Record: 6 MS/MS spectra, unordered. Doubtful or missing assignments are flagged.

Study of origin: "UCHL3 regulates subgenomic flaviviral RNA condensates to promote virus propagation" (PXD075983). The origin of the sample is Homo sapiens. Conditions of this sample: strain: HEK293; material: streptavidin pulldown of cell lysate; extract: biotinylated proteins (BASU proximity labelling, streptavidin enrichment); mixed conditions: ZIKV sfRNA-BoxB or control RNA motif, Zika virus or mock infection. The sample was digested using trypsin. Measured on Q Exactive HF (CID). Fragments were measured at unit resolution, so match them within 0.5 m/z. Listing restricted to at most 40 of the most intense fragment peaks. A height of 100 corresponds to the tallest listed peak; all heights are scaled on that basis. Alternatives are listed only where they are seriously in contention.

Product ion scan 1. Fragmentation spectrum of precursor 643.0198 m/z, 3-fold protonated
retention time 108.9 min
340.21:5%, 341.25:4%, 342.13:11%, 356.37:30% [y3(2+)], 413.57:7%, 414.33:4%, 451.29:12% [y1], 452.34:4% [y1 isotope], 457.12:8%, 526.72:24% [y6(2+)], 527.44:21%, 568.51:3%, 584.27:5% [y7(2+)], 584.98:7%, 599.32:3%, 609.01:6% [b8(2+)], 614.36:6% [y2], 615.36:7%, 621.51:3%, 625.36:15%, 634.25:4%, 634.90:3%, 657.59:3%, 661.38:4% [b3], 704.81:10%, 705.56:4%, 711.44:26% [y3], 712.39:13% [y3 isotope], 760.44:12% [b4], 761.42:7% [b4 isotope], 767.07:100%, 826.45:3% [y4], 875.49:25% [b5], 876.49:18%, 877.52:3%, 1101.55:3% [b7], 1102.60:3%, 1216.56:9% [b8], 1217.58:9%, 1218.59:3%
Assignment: [+304.2071]-VAWVDPEDPYK[+304.2071]
Chance of being right: 99%
Not ruled out: none

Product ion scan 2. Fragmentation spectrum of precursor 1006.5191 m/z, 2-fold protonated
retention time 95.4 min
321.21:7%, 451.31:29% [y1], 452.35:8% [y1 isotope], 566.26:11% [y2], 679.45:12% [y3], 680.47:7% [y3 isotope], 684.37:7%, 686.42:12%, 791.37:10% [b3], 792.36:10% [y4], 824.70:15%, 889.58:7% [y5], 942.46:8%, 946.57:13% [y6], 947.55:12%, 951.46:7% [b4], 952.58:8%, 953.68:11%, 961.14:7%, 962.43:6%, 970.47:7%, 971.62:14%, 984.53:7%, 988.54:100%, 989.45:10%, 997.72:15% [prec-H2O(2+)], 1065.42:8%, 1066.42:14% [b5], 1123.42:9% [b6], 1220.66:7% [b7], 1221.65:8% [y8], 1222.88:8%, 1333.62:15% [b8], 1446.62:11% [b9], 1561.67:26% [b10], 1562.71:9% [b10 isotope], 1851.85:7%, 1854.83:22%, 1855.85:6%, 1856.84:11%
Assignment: [+304.2071]-C[+57.0215]YYC[+57.0215]N[+0.9840]GPILDK[+304.2071]
Chance of being right: 90%
Not ruled out: none

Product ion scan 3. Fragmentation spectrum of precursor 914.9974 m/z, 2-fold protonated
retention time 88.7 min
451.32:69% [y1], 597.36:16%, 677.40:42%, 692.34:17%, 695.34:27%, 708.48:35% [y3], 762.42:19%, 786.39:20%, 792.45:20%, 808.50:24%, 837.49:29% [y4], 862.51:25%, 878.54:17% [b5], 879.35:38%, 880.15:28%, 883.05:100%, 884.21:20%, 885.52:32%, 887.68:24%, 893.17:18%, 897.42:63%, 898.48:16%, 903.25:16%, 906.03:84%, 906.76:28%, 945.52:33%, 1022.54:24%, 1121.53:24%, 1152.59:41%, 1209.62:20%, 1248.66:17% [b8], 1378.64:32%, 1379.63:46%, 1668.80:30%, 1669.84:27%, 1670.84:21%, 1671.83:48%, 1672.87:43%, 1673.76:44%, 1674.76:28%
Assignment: [+304.2071]-SVEEEIEQEK[+304.2071] isolated at M+1
Chance of being right: 60%
Not ruled out: none

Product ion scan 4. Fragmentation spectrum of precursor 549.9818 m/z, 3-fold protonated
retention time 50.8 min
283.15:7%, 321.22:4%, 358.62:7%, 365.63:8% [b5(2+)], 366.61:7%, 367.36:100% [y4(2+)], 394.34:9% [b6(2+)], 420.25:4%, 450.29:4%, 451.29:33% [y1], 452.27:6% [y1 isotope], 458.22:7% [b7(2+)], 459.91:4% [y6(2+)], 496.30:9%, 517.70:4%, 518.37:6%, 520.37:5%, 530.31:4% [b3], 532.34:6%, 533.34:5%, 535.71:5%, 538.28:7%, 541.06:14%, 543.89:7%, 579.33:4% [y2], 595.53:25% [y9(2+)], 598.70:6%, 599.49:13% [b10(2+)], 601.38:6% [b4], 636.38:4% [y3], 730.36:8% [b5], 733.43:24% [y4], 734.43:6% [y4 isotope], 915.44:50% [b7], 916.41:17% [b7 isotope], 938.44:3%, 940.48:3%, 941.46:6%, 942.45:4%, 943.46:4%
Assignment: [+304.2071]-GPAAEGQPGQK[+304.2071]
Chance of being right: 99%
Not ruled out: none

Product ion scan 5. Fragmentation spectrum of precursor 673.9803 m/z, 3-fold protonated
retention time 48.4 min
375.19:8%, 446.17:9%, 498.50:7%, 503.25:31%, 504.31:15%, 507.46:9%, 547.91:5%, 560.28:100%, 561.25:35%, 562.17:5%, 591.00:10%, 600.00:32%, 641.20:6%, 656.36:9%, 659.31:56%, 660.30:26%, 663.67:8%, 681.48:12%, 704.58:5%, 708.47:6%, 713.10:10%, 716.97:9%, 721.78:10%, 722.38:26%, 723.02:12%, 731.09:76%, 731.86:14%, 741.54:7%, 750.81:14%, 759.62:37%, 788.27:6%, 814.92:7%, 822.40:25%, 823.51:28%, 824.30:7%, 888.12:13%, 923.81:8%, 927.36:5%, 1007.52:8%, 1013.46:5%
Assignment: no confident match

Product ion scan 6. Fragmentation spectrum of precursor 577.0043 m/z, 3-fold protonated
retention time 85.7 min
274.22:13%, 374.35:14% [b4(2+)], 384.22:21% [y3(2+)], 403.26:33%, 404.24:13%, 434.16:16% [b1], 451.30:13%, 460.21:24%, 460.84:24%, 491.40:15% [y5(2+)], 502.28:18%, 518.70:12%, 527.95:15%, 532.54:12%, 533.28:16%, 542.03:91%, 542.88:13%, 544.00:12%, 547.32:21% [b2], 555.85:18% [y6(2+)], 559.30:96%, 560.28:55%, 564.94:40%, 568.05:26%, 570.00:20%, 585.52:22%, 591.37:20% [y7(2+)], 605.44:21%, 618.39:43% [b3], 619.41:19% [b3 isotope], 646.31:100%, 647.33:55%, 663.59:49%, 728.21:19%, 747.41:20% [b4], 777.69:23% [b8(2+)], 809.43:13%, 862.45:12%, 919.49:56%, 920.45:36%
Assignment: [+304.2071]-ELAETIK[+304.2071]C[+57.0215]R isolated at M+1
Chance of being right: 90%
Not ruled out: none